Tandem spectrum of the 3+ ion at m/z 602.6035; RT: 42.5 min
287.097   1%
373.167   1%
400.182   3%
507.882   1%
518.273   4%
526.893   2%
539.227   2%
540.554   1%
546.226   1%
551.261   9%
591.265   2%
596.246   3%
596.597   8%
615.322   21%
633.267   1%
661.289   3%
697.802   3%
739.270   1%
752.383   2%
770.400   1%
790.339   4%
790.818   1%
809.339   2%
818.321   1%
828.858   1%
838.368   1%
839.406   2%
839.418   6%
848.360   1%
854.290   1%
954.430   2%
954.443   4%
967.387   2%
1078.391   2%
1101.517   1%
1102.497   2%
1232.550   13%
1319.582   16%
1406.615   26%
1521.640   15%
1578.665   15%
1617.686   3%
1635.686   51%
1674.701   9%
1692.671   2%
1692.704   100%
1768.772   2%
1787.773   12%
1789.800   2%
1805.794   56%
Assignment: LGGGDSSMFDSHPGSQAR (prob. 99%)
Modified residues: none
Chemical formula: C73H112N24O28S
Bond coverage: 13 of 17
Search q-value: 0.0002
Residues whose order the peaks leave open: G14-R18
Labelled peaks: GGGD internal 287.097, b5 400.182, y5 518.273, y15^3+ 526.893, y10^2+ 551.261, b12^2+ 596.246, prec-H2O^3+ 596.597, y6 615.322, y7 752.383, y16-H2O^2+ 809.339, y8 839.406, y9 954.443, b10 967.387, y10 1101.517, y11 1232.550, y12 1319.582, y13 1406.615, y14 1521.640, y15 1578.665, y16-H2O 1617.686, y16 1635.686, y17-H2O 1674.701, y17 1692.704, prec 1805.794

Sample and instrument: The digestion used trypsin. Measured on timsTOF HT.